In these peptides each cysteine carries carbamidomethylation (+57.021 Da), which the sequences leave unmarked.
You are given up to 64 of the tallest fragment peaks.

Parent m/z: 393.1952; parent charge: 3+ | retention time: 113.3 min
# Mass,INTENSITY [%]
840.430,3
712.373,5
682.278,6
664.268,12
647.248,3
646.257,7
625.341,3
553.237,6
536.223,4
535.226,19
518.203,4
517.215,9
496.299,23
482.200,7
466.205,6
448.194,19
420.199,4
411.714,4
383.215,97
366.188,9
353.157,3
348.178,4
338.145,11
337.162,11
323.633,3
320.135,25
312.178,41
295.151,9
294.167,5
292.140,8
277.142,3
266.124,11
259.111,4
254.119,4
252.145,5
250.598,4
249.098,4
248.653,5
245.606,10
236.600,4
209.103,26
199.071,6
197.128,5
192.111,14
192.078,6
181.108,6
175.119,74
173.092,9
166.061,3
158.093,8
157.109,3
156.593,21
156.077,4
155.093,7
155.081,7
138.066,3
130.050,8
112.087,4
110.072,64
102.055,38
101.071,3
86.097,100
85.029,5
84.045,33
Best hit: EAHQSEIAHR
Confidence in the match: 99%
Modified residues: none; Formula: C48H76N18O17; Precursor mass error: +0.2 ppm; Bond coverage: 7 of 9; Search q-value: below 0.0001; Organism: Felis catus; Order taken from the database: E1-H3
Explained peaks:
84.045: imm E-18
86.097: imm L/I
101.071: imm Q
102.055: a_1
110.072: imm H
112.087: imm R-17
156.593: y_2^2
157.109: y_1-18
158.093: y_1-17
173.092: a_2
175.119: y_1
181.108: internal AH-28
192.111: y_3^2
209.103: internal AH
248.653: y_4^2
266.124: internal HQ
294.167: y_2-18
295.151: y_2-17
312.178: y_2
320.135: b_3-18
337.162: internal AHQ
338.145: b_3
348.178: y_6-17^2
353.157: internal HQS
366.188: y_3-17
383.215: y_3
411.714: y_7-18^2
448.194: b_4-18
466.205: b_4
482.200: internal HQSE
496.299: y_4
535.226: b_5-18
553.237: b_5
625.341: y_5
664.268: b_6-18
682.278: b_6
712.373: y_6
840.430: y_7

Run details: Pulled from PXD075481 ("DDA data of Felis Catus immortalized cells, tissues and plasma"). Source organism: Felis catus. The proteins had been digested by trypsin. Acquisition details: instrument Q Exactive HF, fragmentation HCD.